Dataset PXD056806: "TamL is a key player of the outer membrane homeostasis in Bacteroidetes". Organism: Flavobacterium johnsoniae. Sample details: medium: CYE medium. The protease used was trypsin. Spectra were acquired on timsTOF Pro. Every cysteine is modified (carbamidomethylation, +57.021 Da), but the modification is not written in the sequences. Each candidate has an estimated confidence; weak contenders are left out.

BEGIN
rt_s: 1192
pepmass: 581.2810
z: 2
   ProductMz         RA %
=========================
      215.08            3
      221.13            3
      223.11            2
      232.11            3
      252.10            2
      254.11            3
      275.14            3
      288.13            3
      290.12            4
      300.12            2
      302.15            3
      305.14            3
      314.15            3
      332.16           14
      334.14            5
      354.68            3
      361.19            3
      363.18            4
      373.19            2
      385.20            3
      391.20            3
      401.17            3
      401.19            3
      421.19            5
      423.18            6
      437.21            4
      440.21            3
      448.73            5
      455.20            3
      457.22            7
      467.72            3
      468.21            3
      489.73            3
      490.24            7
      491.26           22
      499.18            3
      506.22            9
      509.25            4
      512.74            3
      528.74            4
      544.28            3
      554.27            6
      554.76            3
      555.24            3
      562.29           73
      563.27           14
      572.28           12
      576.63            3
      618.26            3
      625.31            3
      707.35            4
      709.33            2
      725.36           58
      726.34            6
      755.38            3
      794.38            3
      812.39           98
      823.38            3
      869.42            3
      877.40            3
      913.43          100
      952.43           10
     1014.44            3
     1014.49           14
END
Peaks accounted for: [(913.43, "y8"), (812.39, "y7"), (562.29, "y5"), (725.36, "y6"), (491.26, "y4"), (332.16, "b3-H2O"), (1014.49, "y9"), (572.28, "parent-H2O++"), (457.22, "y8++"), (423.18, "int(TSYA)"), (707.35, "y6-H2O"), (437.21, "b4"), (363.18, "y6++"), (544.28, "y5-H2O"), (794.38, "y7-H2O"), (221.13, "a2"), (373.19, "y3-NH3")]
Best match: FTTSYATTNR (99%)
Modifications: none
Molecular formula: C50H76N14O18
Calculated monoisotopic mass: 1160.5462 Da
Mass error: +1.1 ppm
Matched intensity: 71%
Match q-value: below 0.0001
Neutral mass: 1160.547 Da